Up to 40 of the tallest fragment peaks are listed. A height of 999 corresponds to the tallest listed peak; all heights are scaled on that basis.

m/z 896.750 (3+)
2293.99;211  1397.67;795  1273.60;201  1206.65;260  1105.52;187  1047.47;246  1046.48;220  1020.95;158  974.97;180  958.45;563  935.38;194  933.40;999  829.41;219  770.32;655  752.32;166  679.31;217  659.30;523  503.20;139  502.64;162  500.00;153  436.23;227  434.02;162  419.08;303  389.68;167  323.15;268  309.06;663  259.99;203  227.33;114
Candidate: (cam)-HQLSSC(cam)YIGSTPDNIEGIFDSYK [25%] or H(cam)QLSSC(cam)YIGSTPDNIEGIFDSYK [10%]
These differ only in where the modification sits.
Observed mass: 2687.228 Da
What each peak is for the leading candidate:
  659.30 y5
  829.41 y7
  958.45 y8
  1397.67 y12
  323.15 b2
  436.23 b3
  770.32 b6
  933.40 b7
  1046.48 b8
  752.32 b13++
  1047.47 b8 13C

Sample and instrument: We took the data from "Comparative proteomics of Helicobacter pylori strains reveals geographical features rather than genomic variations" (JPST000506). Recorded for this sample: organism: Helicobacter pylori. The digestion used trypsin.